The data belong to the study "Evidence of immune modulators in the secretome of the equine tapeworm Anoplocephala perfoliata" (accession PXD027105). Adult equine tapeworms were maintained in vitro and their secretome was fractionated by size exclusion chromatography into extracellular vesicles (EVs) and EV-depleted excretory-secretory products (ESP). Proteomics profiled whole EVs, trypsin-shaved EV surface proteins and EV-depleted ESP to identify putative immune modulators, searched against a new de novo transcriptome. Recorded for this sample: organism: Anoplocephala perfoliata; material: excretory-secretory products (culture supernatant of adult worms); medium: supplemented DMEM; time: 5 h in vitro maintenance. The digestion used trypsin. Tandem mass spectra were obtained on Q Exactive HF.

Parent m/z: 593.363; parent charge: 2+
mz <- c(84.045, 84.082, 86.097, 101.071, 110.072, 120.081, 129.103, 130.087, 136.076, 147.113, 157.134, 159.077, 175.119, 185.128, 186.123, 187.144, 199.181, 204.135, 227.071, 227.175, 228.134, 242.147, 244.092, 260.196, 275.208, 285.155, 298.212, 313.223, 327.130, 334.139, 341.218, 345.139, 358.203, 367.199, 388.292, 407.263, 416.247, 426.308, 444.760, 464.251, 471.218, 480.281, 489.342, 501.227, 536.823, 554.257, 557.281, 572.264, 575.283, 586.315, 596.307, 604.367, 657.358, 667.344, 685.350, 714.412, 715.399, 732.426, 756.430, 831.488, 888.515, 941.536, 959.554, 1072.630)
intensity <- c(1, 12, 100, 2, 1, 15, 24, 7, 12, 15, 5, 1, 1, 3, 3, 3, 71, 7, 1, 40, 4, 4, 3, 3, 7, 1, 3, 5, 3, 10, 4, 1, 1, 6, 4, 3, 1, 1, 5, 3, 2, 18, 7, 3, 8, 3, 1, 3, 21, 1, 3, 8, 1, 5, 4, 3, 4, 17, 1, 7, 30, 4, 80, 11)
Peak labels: 147.113 y1 +K | 275.208 y2 +K | 388.292 y3 +I | 489.342 y4 +T | 604.367 y5 +D | 732.426 y6 +Q | 831.488 y7 +V | 416.247 y7(2+) | 888.515 y8 +G | 444.760 y8(2+) | 959.554 y9 +A | 480.281 y9(2+) | 1072.630 y10 +L | 536.823 y10(2+) | 227.175 b2 +IL | 298.212 b3 +A | 129.103 y1-H2O | 130.087 y1-NH3 | 714.412 y6-H2O | 715.399 y6-NH3 | 358.203 y6-NH3(2+) | 941.536 y9-H2O | 199.181 a2 | 157.134 internal LA-CO | 185.128 internal LA | 228.134 internal VQ | 244.092 internal QD | 285.155 internal GVQ | 327.130 internal QDT-H2O | 341.218 internal LAGV | 345.139 internal QDT | 84.045 imm Q-NH3 | 84.082 imm K-NH3 | 86.097 imm L/I | 101.071 imm Q
Top candidate: ILAGVQDTIKK
Conf.: 99%
PTMs: none
Share of listed intensity explained: 80%
Backbone bonds with an ion: 10 of 10
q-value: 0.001
Stretches of unproven order: none